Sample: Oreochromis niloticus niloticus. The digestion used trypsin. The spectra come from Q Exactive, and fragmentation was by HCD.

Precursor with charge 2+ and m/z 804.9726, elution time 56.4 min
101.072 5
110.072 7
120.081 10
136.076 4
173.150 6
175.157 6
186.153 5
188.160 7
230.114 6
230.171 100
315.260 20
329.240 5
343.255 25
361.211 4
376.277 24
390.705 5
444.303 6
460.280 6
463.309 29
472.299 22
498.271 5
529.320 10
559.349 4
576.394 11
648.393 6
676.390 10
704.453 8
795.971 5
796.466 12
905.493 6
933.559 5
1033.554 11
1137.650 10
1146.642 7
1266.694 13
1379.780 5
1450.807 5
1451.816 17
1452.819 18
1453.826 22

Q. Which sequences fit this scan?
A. [+229.1629]-IEGFQTQISK[+229.1629] (99%)

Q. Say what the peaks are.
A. 101.07 immonium Q, 120.08 immonium F, 230.11 int QT, 230.17 cleaved tag, 315.26 a1, 343.26 b1, 376.28 y1, 444.30 a2, 463.31 y2, 472.30 b2, 529.32 b3, 576.39 y3, 648.39 a4, 676.39 b4, 704.45 y4, 795.97 precursor-H2O(2+), 796.47 precursor-NH3(2+), 905.49 b6, 933.56 y6, 1033.55 b7, 1137.65 y8, 1146.64 b8, 1266.69 y9

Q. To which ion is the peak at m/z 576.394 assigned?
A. The ion y3 gives the peak at m/z 576.394; it corresponds to the last 3 residues (ISK), charge 1+.

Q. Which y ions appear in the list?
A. y1, y2, y3, y4, y6, y8 and y9.

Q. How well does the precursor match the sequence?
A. Theoretical m/z = 804.9717, thus error = +1.1 ppm.

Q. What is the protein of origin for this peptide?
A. Proteasome activator complex subunit 1 (PSME1, I3JMY4), residues 167 to 176.